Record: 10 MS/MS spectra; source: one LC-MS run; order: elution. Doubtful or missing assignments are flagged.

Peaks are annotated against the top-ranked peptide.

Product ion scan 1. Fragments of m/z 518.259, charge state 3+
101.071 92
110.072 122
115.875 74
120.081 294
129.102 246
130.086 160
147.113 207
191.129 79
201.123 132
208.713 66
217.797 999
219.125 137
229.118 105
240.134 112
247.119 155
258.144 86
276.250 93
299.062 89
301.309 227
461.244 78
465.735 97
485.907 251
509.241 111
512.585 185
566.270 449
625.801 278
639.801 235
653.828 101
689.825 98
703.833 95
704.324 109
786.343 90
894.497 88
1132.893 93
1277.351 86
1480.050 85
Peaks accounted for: no ion series assigned
Top hit: no peptide assigned
Precursor neutral mass: 1551.755 Da

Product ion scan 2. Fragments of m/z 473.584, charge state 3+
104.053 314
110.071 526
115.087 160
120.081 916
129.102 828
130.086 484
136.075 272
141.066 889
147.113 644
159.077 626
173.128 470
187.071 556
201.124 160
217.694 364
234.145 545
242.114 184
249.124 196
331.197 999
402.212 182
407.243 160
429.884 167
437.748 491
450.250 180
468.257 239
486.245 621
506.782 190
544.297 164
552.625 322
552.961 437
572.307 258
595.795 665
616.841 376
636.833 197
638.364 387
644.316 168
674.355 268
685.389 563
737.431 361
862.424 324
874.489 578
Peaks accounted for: no ion series assigned
Top hit: no peptide assigned
Precursor neutral mass: 1417.730 Da

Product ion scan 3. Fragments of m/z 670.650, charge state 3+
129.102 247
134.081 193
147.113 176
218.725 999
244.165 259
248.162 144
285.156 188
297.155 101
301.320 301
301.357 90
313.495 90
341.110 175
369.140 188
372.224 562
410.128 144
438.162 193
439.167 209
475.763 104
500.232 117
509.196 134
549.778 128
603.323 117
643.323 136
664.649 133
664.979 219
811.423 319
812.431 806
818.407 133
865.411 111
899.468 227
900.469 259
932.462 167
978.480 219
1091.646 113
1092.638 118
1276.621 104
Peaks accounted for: no ion series assigned
Top hit: not identified
Precursor neutral mass: 2008.928 Da

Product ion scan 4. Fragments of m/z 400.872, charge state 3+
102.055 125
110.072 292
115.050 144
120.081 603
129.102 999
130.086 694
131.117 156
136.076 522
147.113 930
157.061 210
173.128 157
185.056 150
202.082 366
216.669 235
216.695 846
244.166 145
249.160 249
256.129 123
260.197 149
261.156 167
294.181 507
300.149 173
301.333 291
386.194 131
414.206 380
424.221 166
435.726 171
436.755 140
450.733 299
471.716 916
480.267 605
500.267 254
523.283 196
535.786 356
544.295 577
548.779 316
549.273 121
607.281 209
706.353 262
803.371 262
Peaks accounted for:
129.102 y1-H2O
147.113 y1
130.086 y1-NH3
120.081 immonium F
136.076 immonium Y
294.181 y2
202.082 b2
548.779 y9-NH3++
450.733 y7++
500.267 y8++
185.056 b2-NH3
102.055 immonium E
Top hit: SNVSRYAEFK
Match probability: 0.90
Calculated mass: 1199.5935 Da
Bonds covered: 4 of 9
Precursor neutral mass: 1199.594 Da

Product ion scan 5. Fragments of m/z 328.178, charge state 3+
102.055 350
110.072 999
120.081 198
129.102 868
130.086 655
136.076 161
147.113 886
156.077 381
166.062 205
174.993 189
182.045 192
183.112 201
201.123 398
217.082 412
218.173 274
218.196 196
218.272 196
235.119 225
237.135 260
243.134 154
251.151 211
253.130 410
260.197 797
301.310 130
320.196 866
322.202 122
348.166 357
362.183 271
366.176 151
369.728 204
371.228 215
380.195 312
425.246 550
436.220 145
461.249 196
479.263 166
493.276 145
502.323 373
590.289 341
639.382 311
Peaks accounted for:
110.072 immonium H
147.113 y1
129.102 y1-H2O
260.197 y2
130.086 y1-NH3
102.055 immonium E
237.135 b2
371.228 y3-H2O
461.249 b4-H2O
479.263 b4
Top hit: HVIEDEIK
Match probability: 0.75
Precursor neutral mass: 981.512 Da

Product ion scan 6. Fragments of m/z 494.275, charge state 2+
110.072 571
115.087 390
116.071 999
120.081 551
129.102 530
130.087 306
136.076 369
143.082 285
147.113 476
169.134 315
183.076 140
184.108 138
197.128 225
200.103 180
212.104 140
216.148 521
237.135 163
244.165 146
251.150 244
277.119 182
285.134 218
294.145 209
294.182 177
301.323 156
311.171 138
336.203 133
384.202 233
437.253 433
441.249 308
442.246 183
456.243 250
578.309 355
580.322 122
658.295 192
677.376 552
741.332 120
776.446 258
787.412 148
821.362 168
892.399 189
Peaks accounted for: no ion series assigned
Top hit: none found
Precursor neutral mass: 986.535 Da

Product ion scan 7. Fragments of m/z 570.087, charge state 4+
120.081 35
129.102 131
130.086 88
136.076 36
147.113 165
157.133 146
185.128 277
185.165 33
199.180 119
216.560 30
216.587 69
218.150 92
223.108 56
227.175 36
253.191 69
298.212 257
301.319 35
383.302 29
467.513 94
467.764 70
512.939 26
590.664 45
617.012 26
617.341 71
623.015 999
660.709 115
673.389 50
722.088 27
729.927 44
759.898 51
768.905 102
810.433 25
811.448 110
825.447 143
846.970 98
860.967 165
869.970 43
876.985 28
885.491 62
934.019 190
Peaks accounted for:
623.015 y19+++
185.128 b2
298.212 b3
934.019 y19++
147.113 y1
157.133 a2
129.102 y1-H2O
199.180 II-CO internal
660.709 y20+++
218.150 y2
130.086 y1-NH3
885.491 y18++
590.664 y18+++
227.175 II internal
876.985 y18-NH3++
722.088 y22+++
Top hit: LAIIPGGGGTQRLPRAIGMSLAK
Match probability: 0.90
Calculated mass: 2276.3151 Da
Bonds covered: 7 of 22
Source protein: Methylglutaconyl-CoA hydratase, mitochondrial (Auh, Q9JLZ3)
Position in protein: 187-209
Precursor neutral mass: 2276.319 Da

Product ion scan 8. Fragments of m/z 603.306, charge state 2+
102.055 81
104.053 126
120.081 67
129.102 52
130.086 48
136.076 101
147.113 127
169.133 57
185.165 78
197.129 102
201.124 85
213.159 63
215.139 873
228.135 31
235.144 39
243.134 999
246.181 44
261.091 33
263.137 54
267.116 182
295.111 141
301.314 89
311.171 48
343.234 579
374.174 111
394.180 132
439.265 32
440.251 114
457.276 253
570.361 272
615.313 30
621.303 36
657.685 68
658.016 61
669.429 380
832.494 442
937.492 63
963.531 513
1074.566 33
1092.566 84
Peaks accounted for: no ion series assigned
Top hit: none found
Precursor neutral mass: 1204.597 Da
A peptide near this m/z would explain some peaks: LEMYVLNPVK (2+, m/z 603.33): y1 147.113, b2 243.134, y2 246.181, y3 343.234, b3 374.174, y4 457.276, y5 570.361, y6 669.429, y7 832.494, y8 963.531

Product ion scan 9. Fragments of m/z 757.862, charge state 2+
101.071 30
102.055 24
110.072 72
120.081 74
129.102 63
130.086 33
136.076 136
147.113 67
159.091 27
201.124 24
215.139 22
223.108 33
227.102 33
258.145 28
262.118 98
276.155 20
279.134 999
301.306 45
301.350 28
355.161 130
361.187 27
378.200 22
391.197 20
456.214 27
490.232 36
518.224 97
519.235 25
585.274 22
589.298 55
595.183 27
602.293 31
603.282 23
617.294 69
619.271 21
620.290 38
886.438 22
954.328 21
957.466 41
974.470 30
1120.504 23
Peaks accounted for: no ion series assigned
Top hit: not identified
Precursor neutral mass: 1513.709 Da

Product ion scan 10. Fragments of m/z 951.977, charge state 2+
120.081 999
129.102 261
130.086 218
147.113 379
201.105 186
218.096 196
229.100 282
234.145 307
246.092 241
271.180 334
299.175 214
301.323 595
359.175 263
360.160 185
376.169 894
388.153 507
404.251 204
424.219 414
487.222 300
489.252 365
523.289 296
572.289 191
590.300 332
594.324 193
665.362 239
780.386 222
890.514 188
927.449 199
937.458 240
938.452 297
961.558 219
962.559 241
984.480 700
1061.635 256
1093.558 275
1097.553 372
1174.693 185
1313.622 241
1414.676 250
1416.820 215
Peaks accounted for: no ion series assigned
Top hit: none found
Precursor neutral mass: 1901.939 Da

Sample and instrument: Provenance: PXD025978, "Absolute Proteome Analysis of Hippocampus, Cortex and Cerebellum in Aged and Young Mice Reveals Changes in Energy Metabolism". Species: Mus musculus. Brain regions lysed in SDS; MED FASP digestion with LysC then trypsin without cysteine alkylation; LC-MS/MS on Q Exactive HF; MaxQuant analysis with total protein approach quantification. Experimental condition: strain: C57BL/10J; extract: SDS lysate, MED FASP LysC and trypsin digest. Digestion enzyme: trypsin. MS2 spectra: HCD, acquired on Q Exactive HF.